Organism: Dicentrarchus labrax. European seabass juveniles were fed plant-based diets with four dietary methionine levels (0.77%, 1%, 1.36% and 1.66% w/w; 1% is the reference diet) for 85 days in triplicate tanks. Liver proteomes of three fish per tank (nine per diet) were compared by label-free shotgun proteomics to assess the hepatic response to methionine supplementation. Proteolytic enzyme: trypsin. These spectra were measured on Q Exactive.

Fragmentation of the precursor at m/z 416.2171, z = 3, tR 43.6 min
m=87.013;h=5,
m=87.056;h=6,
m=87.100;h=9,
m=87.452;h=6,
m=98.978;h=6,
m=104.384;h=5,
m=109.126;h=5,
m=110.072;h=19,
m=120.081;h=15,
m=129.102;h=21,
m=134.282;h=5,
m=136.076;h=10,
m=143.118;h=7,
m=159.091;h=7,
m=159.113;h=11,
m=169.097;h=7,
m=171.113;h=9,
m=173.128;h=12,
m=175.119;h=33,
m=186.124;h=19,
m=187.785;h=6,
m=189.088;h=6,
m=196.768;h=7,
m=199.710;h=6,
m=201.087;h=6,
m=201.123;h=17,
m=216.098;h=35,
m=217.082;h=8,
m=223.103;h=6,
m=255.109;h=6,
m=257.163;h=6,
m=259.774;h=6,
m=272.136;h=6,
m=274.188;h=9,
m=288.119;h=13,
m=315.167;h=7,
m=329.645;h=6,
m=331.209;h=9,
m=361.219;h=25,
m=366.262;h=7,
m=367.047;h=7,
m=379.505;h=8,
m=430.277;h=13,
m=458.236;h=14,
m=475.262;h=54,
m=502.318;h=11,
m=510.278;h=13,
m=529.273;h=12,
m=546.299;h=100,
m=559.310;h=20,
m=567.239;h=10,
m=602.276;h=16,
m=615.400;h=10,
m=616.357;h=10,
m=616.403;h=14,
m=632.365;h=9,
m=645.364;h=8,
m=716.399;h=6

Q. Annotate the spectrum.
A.
ion	m/z
y1	175.119
y2	274.188
y3	361.219
y4	475.262
y5	546.299
y6	645.364
y7	716.399
b2	216.098
b3	315.167
b6	602.276
y2-NH3	257.163
y4-NH3	458.236
y5-NH3	529.273
internal AV-CO	143.118
internal AV	171.113
internal SE-CO	189.088
internal EA	201.087
internal SE	217.082
internal SEA	288.119
imm N	87.056

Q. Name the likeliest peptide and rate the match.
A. TNVSEAVANSVR
How sure: 0.99